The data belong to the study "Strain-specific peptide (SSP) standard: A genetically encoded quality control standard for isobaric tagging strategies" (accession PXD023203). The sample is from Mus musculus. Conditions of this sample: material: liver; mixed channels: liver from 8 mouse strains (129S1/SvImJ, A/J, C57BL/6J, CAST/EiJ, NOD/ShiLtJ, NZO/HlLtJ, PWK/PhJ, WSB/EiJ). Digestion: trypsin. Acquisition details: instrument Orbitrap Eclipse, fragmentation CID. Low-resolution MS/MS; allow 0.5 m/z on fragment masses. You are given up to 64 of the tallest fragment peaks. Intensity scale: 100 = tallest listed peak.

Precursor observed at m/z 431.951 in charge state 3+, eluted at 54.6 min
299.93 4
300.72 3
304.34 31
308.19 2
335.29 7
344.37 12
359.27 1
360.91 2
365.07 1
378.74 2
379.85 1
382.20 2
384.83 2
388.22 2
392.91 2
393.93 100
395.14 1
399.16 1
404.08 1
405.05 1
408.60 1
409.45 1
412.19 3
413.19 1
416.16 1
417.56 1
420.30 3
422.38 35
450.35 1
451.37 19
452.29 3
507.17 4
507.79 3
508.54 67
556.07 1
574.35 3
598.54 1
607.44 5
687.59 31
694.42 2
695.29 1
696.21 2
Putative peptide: (+304.21)-APTIVGK(+304.21)
Confidence: fairly confident
Formula: C47[13C]14H106N10[15N]4O15
Share of listed intensity explained: 86%
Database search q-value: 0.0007
Residues the ladder does not order: A1-T3
Ions assigned: y3++ at 304.34 | b4-H2O++ at 335.29 | b4++ at 344.37 | y4++ at 360.91 | b5-H2O++ at 384.83 | b5++ at 393.93 | b6++ at 422.38 | y1 at 451.37 | y1 isotope at 452.29 | y2 at 508.54 | b3 at 574.35 | y3 at 607.44 | b4 at 687.59